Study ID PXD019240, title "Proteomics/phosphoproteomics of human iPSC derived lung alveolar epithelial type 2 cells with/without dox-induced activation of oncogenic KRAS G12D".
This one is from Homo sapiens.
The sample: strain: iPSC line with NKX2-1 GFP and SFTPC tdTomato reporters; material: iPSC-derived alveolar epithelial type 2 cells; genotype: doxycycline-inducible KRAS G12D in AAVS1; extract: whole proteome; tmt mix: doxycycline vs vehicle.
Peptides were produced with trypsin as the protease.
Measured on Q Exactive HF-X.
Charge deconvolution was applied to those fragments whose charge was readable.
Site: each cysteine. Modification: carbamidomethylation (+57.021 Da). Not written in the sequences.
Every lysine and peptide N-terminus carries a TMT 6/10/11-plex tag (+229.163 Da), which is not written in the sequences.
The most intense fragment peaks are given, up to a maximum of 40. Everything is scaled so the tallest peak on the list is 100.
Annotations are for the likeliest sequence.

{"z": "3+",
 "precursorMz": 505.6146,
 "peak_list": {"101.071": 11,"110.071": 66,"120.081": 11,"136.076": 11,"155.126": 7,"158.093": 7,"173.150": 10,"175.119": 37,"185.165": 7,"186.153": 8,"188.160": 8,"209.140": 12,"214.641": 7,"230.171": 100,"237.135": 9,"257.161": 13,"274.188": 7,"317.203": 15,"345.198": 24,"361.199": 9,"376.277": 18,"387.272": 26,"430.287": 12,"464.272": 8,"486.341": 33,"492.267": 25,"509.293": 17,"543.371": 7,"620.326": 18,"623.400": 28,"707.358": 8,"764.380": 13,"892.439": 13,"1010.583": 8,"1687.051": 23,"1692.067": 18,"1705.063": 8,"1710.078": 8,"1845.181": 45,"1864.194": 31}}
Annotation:
Imm-Q 101.071
Imm-H 110.071
Imm-F 120.081
y(1)-NH3 158.093
y(1) 175.119
int(HV-CO) 209.140
whole tag 230.171
int(HV) 237.135
y(2)-NH3 257.161
y(2) 274.188
a(1) 317.203
b(1) 345.198
y(3) 387.272
a(2) 464.272
y(4) 486.341
b(2) 492.267
b(3) 620.326
y(5) 623.400
b(4) 707.358
b(5) 764.380
b(6) 892.439
ID: DFQSGQHVIVR (0.99)
Mods: only the fixed ones; Error: +1.0 ppm; Share of listed intensity explained: 65%; From protein: Vesicle-fusing ATPase (NSF, P46459); Protein positions: 28-38; Order not fixed by the main ion series: none